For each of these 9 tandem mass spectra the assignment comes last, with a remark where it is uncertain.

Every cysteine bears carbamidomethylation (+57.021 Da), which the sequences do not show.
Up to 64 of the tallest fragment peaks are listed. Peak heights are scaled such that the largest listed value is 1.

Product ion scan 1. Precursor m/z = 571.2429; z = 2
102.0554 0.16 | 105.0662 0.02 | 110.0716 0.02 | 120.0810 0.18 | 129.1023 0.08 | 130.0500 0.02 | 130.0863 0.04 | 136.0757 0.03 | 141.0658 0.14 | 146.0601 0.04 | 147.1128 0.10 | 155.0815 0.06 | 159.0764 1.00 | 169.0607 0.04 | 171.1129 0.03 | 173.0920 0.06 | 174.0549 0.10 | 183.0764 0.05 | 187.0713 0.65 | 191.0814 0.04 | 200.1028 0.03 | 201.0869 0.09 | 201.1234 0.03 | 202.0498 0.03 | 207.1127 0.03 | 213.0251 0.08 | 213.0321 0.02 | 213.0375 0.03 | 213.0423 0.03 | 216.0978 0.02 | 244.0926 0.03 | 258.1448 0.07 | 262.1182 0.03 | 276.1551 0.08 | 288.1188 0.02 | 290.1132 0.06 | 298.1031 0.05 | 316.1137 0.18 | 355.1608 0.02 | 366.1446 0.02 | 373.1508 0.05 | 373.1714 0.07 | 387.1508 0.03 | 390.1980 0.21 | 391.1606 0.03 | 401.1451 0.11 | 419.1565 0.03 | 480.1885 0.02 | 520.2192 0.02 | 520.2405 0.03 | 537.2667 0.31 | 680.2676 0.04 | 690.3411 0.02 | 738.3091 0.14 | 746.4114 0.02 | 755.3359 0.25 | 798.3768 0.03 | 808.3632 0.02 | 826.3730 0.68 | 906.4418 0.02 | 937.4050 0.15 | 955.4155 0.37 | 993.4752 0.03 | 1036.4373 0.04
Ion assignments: -
Ranked matches: unassigned
Precursor neutral mass: 1140.471 Da

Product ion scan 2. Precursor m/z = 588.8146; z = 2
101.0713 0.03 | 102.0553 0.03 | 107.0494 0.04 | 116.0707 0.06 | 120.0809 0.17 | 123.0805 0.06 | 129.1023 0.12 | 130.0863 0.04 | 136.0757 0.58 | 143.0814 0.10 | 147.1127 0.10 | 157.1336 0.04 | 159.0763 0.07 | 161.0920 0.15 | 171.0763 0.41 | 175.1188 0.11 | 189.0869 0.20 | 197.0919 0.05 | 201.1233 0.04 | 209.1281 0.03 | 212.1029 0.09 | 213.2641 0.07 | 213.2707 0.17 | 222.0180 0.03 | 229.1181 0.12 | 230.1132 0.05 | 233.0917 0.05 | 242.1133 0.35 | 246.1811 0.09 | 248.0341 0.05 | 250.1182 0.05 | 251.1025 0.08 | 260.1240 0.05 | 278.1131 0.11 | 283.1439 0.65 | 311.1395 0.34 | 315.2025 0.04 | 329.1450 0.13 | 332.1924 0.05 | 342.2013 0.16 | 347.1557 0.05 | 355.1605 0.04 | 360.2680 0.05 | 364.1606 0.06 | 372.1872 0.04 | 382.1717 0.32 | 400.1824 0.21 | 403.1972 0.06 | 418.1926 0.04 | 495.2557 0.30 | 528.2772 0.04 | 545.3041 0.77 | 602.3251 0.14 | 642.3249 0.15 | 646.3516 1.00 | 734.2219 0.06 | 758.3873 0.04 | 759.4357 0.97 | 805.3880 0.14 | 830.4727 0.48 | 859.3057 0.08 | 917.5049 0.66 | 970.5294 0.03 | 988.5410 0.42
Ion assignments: -
Ranked matches: not identified
Precursor neutral mass: 1175.615 Da

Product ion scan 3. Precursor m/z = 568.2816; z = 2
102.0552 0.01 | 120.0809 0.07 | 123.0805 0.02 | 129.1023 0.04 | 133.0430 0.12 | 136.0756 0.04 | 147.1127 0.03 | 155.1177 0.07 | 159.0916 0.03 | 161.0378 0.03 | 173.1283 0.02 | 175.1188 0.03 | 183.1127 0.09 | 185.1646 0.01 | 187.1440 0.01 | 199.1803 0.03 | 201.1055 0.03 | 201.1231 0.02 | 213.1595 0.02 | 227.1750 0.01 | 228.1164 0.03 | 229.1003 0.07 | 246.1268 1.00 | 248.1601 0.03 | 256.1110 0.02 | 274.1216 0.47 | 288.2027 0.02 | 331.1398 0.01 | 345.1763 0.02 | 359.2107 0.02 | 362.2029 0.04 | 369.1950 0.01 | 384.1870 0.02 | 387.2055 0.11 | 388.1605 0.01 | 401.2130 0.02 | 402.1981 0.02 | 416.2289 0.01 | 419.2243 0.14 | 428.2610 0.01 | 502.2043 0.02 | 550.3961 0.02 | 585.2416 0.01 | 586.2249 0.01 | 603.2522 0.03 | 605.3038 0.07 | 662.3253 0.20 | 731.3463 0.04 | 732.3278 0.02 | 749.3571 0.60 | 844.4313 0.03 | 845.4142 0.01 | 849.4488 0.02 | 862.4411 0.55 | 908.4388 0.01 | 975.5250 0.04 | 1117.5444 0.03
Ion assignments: -
Ranked matches: unassigned
Precursor neutral mass: 1134.549 Da

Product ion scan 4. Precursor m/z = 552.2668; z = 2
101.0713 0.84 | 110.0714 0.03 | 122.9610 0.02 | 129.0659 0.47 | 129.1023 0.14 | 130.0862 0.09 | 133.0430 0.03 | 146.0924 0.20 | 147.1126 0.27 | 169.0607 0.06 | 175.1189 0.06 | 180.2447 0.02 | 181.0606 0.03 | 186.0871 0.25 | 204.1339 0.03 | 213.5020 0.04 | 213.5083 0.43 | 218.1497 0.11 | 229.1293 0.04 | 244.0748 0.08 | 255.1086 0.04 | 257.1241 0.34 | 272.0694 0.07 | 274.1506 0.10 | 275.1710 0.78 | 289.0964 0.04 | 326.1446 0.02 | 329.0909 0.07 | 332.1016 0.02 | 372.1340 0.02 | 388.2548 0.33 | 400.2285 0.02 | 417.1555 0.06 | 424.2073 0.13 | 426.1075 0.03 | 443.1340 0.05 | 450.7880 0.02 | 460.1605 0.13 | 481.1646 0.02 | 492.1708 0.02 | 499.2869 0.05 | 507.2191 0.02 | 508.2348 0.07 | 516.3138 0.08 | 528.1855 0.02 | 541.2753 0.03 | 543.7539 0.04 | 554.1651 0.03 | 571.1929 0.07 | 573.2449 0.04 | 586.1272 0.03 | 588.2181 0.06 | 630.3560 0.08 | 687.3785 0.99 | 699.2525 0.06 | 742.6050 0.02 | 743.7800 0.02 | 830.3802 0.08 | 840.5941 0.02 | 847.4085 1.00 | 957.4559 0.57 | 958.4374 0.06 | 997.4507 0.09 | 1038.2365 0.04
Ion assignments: -
Ranked matches: no peptide assigned
Precursor neutral mass: 1102.519 Da

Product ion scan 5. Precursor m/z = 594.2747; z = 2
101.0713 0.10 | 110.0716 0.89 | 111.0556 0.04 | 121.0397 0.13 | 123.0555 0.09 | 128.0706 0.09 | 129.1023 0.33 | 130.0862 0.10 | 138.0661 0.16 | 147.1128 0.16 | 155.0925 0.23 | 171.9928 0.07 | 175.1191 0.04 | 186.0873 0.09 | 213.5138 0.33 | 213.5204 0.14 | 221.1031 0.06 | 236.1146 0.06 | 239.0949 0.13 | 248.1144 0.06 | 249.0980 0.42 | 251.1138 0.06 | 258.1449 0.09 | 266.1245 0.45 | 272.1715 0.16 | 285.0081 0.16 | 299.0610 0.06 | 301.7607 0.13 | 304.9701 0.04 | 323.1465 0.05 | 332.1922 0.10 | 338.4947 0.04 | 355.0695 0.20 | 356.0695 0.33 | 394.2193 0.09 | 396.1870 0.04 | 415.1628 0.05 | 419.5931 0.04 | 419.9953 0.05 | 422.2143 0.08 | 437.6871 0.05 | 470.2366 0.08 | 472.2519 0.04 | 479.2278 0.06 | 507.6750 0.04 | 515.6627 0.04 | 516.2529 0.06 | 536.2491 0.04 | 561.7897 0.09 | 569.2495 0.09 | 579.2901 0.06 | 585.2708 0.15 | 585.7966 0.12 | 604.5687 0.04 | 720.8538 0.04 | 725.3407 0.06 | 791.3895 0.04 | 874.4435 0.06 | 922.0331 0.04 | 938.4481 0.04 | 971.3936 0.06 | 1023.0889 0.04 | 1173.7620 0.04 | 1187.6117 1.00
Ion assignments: -
Ranked matches: no peptide assigned
Precursor neutral mass: 1186.535 Da

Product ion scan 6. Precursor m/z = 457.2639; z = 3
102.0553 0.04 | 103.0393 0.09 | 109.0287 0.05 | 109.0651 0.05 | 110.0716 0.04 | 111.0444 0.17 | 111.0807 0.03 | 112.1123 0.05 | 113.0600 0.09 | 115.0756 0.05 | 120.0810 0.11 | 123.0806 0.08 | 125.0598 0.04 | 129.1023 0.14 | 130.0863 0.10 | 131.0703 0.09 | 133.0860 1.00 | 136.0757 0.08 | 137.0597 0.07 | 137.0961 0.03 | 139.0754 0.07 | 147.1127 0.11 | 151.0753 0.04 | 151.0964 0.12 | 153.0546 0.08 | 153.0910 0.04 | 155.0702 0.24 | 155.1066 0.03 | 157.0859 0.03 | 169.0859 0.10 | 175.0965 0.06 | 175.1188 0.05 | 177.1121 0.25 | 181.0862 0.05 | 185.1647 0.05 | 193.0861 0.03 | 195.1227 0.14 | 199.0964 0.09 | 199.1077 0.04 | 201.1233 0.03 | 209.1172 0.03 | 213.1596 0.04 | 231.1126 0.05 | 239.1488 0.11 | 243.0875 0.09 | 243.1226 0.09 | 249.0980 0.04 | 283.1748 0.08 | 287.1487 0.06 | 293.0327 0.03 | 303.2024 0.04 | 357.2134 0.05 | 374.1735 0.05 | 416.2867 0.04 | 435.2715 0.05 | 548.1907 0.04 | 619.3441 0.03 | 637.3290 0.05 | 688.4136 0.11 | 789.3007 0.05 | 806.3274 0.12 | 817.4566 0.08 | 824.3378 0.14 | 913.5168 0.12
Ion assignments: -
Ranked matches: unknown
Precursor neutral mass: 1368.770 Da

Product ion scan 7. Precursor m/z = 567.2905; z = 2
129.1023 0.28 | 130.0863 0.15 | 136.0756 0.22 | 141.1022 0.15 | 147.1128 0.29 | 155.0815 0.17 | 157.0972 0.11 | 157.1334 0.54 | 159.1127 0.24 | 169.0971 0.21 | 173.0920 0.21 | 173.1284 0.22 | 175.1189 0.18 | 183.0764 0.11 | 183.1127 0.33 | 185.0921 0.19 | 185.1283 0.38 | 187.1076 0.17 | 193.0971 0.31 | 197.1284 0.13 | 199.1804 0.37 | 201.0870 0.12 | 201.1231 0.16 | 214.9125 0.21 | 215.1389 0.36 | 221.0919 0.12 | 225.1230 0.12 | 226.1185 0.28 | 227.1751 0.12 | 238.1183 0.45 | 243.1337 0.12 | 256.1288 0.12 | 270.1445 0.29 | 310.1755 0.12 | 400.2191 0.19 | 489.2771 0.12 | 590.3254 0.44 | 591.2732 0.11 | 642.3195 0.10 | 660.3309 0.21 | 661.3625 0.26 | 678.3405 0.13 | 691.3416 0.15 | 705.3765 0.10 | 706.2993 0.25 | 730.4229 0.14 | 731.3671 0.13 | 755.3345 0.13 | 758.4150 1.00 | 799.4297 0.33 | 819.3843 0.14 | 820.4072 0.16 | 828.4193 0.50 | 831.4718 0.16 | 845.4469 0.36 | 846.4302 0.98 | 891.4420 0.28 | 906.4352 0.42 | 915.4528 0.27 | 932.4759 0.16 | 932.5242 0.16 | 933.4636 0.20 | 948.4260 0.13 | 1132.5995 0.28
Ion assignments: 147.1128 -> y1 +K | 705.3765 -> y6 | 820.4072 -> y7 +D | 891.4420 -> y8 +A | 243.1337 -> b2 +EL | 129.1023 -> y1-H2O | 130.0863 -> y1-NH3 | 225.1230 -> b2-H2O | 215.1389 -> a2
Ranked matches:
1) ELADESQTLK (65%)
Precursor neutral mass: 1132.566 Da

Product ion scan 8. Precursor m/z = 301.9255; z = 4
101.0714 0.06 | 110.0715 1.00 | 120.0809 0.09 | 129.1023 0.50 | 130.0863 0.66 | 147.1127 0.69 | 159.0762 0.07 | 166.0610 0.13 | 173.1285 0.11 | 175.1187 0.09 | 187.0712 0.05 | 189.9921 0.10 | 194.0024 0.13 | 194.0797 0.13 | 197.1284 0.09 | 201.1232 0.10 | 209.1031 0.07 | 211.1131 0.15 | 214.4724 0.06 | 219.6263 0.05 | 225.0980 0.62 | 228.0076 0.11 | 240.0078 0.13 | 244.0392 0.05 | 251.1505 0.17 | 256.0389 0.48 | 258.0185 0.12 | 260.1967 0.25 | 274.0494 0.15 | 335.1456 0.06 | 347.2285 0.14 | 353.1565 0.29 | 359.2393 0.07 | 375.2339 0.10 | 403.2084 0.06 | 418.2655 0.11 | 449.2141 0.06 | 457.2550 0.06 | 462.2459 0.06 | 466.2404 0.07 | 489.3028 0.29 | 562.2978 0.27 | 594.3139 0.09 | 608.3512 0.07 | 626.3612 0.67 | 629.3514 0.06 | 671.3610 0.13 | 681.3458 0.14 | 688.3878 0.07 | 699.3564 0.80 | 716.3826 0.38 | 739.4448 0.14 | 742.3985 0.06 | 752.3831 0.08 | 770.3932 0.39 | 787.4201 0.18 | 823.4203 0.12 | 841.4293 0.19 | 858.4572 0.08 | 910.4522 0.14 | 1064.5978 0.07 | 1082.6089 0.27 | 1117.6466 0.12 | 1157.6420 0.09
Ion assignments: 147.1127 -> y1 +K | 260.1967 -> y2 +L | 347.2285 -> y3 +S | 418.2655 -> y4 +A | 489.3028 -> y5 +A | 626.3612 -> y6 +H | 739.4448 -> y7 +I | 1117.6466 -> y10 +HQL | 225.0980 -> b2 +SH | 353.1565 -> b3 +Q | 466.2404 -> b4 +L | 716.3826 -> b6 +IH | 787.4201 -> b7 +A | 858.4572 -> b8 +A | 129.1023 -> y1-H2O | 130.0863 -> y1-NH3 | 201.1232 -> y4-NH3²⁺ | 608.3512 -> y6-H2O | 335.1456 -> b3-H2O | 449.2141 -> b4-NH3 | 562.2978 -> b5-NH3 | 699.3564 -> b6-NH3 | 770.3932 -> b7-NH3 | 841.4293 -> b8-NH3 | 688.3878 -> a6 | 159.0762 -> int(AS) | 209.1031 -> int(HA) | 251.1505 -> int(IH) | 101.0714 -> Imm-Q | 110.0715 -> Imm-H
Ranked matches:
1) SHQLIHAASLK (99%)
PTMs: none; Species: Homo sapiens; Precursor neutral mass: 1203.673 Da

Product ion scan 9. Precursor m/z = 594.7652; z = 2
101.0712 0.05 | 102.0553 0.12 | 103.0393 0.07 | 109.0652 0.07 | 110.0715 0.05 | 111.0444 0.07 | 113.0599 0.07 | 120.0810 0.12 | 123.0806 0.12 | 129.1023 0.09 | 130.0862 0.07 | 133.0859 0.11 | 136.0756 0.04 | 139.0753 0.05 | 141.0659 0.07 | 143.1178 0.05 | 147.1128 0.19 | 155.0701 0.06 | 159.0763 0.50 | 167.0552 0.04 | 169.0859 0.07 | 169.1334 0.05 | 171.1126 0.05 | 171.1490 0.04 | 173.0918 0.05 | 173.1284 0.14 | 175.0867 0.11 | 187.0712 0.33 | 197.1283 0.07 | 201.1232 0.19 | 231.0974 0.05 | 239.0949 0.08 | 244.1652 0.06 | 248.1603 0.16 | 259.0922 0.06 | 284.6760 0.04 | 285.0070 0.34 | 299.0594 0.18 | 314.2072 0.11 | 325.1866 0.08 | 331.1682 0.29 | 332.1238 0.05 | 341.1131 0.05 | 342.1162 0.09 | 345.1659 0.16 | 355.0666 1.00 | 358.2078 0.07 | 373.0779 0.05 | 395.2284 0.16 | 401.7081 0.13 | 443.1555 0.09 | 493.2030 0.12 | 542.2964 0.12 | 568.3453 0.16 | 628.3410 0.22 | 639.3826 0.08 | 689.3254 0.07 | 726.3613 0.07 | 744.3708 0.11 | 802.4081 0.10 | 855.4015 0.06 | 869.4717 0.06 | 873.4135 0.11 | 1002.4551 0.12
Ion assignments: -
Ranked matches: not identified
Precursor neutral mass: 1187.516 Da

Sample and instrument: The specimen is from Homo sapiens. For digestion, trypsin was used. Instrument: Q Exactive HF. Fragment peaks have been charge-reduced to 1+ wherever their charge could be determined.